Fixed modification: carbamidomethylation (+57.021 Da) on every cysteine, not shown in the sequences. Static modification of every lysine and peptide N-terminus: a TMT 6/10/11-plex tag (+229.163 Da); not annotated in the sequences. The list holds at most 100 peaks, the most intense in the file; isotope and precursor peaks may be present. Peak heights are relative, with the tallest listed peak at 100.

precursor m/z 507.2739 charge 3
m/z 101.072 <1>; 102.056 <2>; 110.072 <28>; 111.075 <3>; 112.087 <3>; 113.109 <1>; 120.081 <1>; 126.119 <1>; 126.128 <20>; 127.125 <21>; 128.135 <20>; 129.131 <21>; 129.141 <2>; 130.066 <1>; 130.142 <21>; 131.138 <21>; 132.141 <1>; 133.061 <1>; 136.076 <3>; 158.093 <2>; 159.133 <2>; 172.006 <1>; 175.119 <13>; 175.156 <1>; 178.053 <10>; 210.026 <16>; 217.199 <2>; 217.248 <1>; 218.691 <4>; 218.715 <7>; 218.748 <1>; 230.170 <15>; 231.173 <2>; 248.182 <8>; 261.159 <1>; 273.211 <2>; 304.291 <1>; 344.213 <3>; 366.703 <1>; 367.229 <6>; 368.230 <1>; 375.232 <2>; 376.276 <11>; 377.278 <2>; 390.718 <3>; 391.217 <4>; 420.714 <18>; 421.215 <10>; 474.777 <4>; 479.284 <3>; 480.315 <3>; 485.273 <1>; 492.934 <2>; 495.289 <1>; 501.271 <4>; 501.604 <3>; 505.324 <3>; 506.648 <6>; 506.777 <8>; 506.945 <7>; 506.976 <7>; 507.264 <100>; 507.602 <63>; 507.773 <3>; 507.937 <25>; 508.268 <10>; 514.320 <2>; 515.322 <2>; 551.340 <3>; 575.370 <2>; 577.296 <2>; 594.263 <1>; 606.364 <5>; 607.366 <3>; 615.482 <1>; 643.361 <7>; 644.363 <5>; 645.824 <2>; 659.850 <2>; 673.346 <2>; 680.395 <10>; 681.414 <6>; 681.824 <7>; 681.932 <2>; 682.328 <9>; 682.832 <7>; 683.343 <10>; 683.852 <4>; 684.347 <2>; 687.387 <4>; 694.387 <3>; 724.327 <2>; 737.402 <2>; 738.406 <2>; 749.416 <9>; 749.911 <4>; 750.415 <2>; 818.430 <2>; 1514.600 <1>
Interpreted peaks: imm. Q 101.072, imm. E 102.056, imm. H 110.072, imm. H M+1 111.075, imm. R-NH3 112.087, tag reporter 126.119, tag reporter 126.128, tag reporter 127.125, tag reporter 128.135, tag reporter 129.131, tag reporter 129.141, tag reporter 130.142, tag reporter 131.138, tag reporter M+1 132.141, y1-NH3 158.093, y1 175.119, cleaved tag 230.170, cleaved tag M+1 231.173, b1 367.229, b1 M+1 368.230, y3 375.232, y7++ 420.714, y7++ M+1 421.215, b2 480.315, parent-H2O+++ 501.271, parent-H2O+++ M+1 501.604, y10++ 577.296, b10++ 673.346, b4 680.395, y6-NH3 724.327
First choice: HIAEVSQEVTR with a sodium ion in place of a proton (+21.982 Da) (unlocalised)
Reliability: 90%
Protein match: Syntaxin-binding protein 1 (Stxbp1, P61765); Position in protein: 295-305; Protein's organism: Rattus norvegicus

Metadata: Taxonomy: Rattus norvegicus. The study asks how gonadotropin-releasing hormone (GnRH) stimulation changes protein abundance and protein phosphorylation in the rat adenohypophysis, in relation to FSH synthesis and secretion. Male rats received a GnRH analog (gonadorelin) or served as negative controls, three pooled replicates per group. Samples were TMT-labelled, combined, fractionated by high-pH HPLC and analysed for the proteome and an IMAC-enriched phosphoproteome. Sample conditions: material: adenohypophysis; multiplexed conditions: negative control and GnRH (gonadorelin) treated. Proteolytic enzyme: trypsin. Acquired on Q Exactive HF with HCD.